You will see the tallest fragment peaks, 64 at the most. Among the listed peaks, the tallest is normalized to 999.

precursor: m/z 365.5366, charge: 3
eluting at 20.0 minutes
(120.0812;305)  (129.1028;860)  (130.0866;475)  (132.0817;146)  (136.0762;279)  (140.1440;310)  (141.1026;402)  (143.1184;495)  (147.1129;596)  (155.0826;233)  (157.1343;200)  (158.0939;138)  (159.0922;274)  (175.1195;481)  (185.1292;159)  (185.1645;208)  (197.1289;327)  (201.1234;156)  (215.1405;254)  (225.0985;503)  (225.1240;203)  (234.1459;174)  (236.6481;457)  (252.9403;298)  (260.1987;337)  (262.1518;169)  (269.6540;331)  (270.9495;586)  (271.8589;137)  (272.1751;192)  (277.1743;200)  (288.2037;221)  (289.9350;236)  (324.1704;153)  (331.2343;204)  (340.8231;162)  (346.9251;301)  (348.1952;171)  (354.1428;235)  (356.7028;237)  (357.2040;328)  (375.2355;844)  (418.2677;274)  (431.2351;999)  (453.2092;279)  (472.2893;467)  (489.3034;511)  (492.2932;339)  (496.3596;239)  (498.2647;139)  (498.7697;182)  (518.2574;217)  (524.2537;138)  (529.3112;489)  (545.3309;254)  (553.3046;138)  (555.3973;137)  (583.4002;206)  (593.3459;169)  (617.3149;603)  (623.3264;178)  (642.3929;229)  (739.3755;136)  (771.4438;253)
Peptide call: VSHELGPSLR - firm
Precursor error: -0.0 ppm | Bond coverage: 8 of 9 | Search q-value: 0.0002 | Protein: ATP-dependent RNA helicase DHX30 (DHX30, Q7L2E3) | Protein positions: 503-512 | Precursor neutral mass: 1093.588 Da | Residues the ladder does not order: S2-H3
Fragment assignments:
y1-NH3: 158.0939
y1: 175.1195
y4(2+): 236.6481
y2: 288.2037
b3: 324.1704
int SHE: 354.1428
y3: 375.2355
b4: 453.2092
y4: 472.2893
y9(2+): 498.2647
y5: 529.3112
y6: 642.3929
y7: 771.4438

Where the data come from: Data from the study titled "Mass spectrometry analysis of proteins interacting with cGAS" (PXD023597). The specimen is from Homo sapiens. Sample conditions: strain: HEK293A; material: cell lysate immunoprecipitate; extract: S-protein agarose pull-down, SDS-PAGE gel slices, trypsin digest. The digesting enzyme was trypsin. MS2 spectra: HCD, acquired on LTQ Orbitrap Elite.